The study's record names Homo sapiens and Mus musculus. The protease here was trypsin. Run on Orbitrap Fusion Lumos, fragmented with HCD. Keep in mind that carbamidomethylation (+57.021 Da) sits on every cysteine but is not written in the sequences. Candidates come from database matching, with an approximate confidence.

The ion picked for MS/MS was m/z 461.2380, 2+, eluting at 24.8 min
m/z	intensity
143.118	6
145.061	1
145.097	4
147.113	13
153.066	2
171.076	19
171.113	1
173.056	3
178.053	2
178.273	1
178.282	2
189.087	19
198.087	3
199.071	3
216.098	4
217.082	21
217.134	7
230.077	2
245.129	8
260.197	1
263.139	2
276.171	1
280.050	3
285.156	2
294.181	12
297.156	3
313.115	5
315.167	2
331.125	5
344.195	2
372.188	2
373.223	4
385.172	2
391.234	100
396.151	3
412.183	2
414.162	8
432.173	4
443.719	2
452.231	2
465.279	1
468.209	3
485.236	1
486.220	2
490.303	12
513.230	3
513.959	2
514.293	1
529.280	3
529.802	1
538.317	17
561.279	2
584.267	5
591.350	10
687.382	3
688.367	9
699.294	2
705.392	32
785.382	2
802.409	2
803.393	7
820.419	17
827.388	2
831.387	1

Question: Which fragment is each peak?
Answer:
147.113  y1+
294.181  y2+
391.234  y3+
490.303  y4+
591.350  y5+
705.392  y6+
820.419  y7+
217.082  b2+
331.125  b3+
432.173  b4+
276.171  y2-H2O+
373.223  y3-H2O+
687.382  y6-H2O+
688.367  y6-NH3+
344.195  y6-H2O++
802.409  y7-H2O+
803.393  y7-NH3+
199.071  b2-H2O+
313.115  b3-H2O+
414.162  b4-H2O+
513.230  b5-H2O+
189.087  a2+
452.231  prec-H2O++
198.087  internal NT-H2O
216.098  internal NT
217.134  internal PF-CO
230.077  internal DN
245.129  internal PF
297.156  internal NTV-H2O
315.167  internal NTV

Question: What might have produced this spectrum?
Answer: {"TDNTVPFK": "near certain"}

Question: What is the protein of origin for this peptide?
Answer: PAX3- and PAX7-binding protein 1 (PAXBP1, Q9Y5B6, Homo sapiens), residues 370 to 377 (other genes whose proteins hold it: 1).